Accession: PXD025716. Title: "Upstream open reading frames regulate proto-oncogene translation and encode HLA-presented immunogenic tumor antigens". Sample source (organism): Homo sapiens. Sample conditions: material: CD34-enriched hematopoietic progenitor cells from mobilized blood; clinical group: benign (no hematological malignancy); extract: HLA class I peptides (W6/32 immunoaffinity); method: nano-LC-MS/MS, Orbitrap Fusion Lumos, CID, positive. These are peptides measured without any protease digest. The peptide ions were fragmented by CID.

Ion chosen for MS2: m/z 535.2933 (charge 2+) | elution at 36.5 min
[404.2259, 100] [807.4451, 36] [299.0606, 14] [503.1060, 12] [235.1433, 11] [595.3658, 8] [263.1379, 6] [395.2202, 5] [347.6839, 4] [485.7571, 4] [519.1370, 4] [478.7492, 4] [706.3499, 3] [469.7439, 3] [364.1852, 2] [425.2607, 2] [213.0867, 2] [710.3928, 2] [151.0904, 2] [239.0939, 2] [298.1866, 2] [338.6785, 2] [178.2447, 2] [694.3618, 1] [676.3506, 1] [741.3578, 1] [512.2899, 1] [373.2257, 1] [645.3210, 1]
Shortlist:
1) VYPDGIRHI (99%)
Elemental formula: C49H76N14O13
Precursor error: +0.4 ppm
Bond coverage: 6 of 8
Species: Homo sapiens
Precursor neutral mass: 1068.572 Da
Identified fragments: 404.2259 is y7^2+ | 807.4451 is y7 | 235.1433 is a2 | 595.3658 is y5 | 263.1379 is b2 | 395.2202 is y7-H2O^2+ | 485.7571 is y8^2+ | 469.7439 is b8^2+ | 425.2607 is y3 | 213.0867 is PD internal | 710.3928 is y6 | 298.1866 is y5^2+ | 676.3506 is PDGIRH internal | 645.3210 is b6